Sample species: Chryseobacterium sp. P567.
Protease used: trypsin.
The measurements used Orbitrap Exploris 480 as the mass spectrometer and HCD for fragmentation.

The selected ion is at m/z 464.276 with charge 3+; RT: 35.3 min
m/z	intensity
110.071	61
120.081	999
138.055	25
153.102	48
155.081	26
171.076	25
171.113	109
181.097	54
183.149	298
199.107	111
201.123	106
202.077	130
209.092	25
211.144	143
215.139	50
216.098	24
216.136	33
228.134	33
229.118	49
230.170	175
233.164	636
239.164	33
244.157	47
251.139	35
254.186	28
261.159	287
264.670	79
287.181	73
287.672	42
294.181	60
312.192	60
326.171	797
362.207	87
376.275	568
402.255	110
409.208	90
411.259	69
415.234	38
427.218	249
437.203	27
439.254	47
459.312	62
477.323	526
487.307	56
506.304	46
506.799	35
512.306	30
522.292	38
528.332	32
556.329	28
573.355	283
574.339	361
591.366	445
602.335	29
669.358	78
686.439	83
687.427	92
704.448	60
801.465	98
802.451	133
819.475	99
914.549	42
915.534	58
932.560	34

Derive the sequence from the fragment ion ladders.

Since the precursor at m/z 464.276 has charge 3+, its neutral mass is 1389.806 Da.

The y ladder begins at 19.018 (water plus a proton) and is read from the C-terminus:
y1 376.275: +357.257 = K(+229.16)
y2 477.323: +101.048 = T
y3 591.366: +114.043 = N
y4 704.448: +113.082 = L/I
y5 819.475: +115.027 = D
y6 932.560: +113.085 = L/I
What is left from the last y ion to MH+: 458.25 = a gap, left open

With a proton (1.007) as the starting point, the b ladder from the N-terminus reads:
b2 261.159: +260.152 = tentatively F + L/I, order unknown
b3 362.207: +101.048 = T

Joining the ladders at b 362.207 and y 932.560: 97.05 = P

Putting the steps together: [260.152 Da]TPLDLNTK[+229.1629]. This is not a full sequence. Each L may be isoleucine.

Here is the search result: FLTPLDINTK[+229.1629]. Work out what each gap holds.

The gap of 260.152 is FL, calculated 260.152.
Total: 1389.807 Da calculated, 1389.806 Da from the precursor.

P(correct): 0.99
Labelled peaks: [(120.081, "immonium F"), (326.171, "internal PLD"), (233.164, "a2"), (376.275, "y1"), (477.323, "y2"), (591.366, "y3"), (574.339, "y3-NH3"), (183.149, "internal PL-CO"), (261.159, "b2"), (573.355, "y3-H2O"), (427.218, "internal TPLD"), (230.170, "whole tag"), (211.144, "internal PL"), (802.451, "y5-NH3"), (199.107, "internal TP"), (171.113, "internal TP-CO"), (201.123, "internal LD-CO"), (819.475, "y5"), (801.465, "y5-H2O"), (687.427, "y4-NH3"), (362.207, "b3"), (686.439, "y4-H2O"), (669.358, "b6-H2O"), (287.181, "y3-H2O++"), (459.312, "y2-H2O"), (704.448, "y4"), (312.192, "internal LTP"), (294.181, "internal LTP-H2O"), (915.534, "y6-NH3"), (181.097, "internal TP-H2O"), (215.139, "internal LT"), (229.118, "internal LD"), (439.254, "internal PLDI"), (506.304, "y7-H2O++"), (287.672, "y3-NH3++"), (914.549, "y6-H2O"), (506.799, "y7-NH3++"), (932.560, "y6"), (228.134, "internal IN"), (239.164, "y2++"), (216.098, "internal NT")]